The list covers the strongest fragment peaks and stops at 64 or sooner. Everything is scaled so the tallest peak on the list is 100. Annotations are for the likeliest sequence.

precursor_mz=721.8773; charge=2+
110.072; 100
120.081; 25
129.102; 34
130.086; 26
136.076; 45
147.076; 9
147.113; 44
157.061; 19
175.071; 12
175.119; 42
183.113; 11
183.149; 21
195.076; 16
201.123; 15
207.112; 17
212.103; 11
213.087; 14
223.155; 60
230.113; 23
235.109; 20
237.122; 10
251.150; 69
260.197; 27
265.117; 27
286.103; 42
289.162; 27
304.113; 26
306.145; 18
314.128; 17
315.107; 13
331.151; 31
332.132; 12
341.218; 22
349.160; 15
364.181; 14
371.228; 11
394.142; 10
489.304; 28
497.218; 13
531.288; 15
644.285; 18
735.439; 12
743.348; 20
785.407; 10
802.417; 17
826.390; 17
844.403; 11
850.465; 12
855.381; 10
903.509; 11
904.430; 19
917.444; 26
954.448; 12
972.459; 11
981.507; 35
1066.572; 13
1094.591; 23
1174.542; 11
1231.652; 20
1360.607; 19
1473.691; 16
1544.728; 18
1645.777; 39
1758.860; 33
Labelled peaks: 110.072 H immonium, 120.081 F immonium, 129.102 y1-H2O, 130.086 y1-NH3, 147.113 y1, 195.076 b2-NH3, 212.103 b2, 260.197 y2, 331.151 b3-H2O, 332.132 b3-NH3, 349.160 b3, 371.228 y3-NH3, 394.142 internal-MDF, 489.304 y4, 497.218 internal-HLMD, 735.439 y6, 850.465 y7, 855.381 b7, 954.448 b8, 981.507 y8, 1094.591 y9, 1231.652 y10
Peptide: NPHLMDFVTQIK, probability 99%
Modified residues: none
Chemical formula: C65H103N17O18S
Precursor error: +0.9 ppm
Bond coverage: 9 of 11
Neutral mass: 1441.740 Da

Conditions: Species listed for the study: Spodoptera frugiperda and Trichoplusia ni. The sample: strain: Sf21; material: cells; extract: tryptic peptides, high pH reversed-phase prefractionated; method: MaxQuant Andromeda peak list, HCD FTMS. Digestion enzyme: trypsin. Fragments with a clear isotope pattern were recalculated as singly charged ions.